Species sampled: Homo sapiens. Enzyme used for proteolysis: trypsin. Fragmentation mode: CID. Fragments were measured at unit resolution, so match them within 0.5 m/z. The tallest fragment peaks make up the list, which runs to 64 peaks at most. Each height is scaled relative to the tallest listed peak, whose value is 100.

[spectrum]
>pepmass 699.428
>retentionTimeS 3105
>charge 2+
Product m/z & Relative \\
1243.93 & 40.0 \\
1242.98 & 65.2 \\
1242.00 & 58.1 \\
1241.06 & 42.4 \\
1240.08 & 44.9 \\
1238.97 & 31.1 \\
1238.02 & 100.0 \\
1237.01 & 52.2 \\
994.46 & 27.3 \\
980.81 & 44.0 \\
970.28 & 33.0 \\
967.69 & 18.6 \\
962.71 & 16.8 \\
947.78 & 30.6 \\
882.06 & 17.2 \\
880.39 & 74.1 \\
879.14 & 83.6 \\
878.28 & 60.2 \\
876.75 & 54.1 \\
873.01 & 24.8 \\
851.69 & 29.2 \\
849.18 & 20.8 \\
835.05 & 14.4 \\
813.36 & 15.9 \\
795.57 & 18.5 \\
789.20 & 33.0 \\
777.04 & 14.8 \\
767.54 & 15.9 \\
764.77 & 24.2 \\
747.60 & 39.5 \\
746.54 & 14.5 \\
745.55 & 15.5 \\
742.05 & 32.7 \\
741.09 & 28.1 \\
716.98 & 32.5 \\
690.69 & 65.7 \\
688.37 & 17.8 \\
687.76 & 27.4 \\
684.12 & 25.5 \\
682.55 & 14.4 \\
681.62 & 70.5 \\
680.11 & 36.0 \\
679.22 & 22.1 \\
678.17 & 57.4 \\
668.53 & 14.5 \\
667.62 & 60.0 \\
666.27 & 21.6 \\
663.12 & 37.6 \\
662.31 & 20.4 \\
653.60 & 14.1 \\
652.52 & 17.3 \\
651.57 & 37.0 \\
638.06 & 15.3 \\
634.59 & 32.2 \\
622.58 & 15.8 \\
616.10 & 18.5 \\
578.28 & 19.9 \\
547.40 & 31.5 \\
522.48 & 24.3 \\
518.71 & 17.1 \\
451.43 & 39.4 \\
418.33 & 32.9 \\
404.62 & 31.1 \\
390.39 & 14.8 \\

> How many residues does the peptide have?
Number of residues: 7.

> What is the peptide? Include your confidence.
[+304.2071]-LESLEAK[+304.2071], almost certain, 99%

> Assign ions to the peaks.
390.39 → a1
418.33 → b1
451.43 → y1
522.48 → y2
547.40 → b2
634.59 → b3
651.57 → y3
652.52 → y3 13C
690.69 → p-H2O 2+
747.60 → b4
764.77 → y4
851.69 → y5
876.75 → b5
947.78 → b6
962.71 → y6-H2O
980.81 → y6

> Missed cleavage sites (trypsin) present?
It has none.

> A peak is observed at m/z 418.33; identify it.
m/z: 418.33 | Ion: b1 | Description: the first residue (L), charge 1+

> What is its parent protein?
Kinetochore protein NDC80 homolog (NDC80, O14777), residues 265 to 271.